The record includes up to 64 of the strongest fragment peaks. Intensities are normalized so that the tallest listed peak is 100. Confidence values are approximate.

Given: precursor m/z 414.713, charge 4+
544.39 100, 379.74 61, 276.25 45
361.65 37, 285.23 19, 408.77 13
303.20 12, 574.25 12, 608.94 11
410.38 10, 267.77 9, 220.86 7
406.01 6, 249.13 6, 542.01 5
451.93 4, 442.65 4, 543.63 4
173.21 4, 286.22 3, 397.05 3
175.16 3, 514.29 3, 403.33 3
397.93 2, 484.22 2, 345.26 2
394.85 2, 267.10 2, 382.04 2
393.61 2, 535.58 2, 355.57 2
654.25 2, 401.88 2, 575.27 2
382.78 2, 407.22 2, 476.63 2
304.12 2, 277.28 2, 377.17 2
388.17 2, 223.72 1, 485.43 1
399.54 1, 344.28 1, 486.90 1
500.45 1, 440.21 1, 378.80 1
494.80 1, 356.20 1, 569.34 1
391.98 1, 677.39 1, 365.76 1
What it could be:
  [TMT6plex]-SQELREDEHQR: 99%
Modified residues: a TMT 6/10/11-plex tag on the N-terminus; Monoisotopic mass: 1654.8226 Da; Explained intensity: 50%; Backbone bonds with an ion: 5 of 10; Order not fixed by the main ion series: S1-E3, L4-D7
Ion assignments: 175.16 (y1), 220.86 (y3²⁺), 285.23 (y2-H2O or y4²⁺), 303.20 (y2), 361.65 (y8³⁺), 410.38 (p-H2O⁴⁺), 542.01 (y8²⁺), 544.39 (b7²⁺), 574.25 (b3), 575.27 (b3 iso1), 608.94 (b8²⁺)

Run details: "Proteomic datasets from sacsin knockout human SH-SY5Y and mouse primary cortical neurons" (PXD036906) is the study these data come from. Organism: Mus musculus. Digestion: trypsin. The method of fragmentation was CID. Fragments were measured at unit resolution, so match them within 0.5 m/z.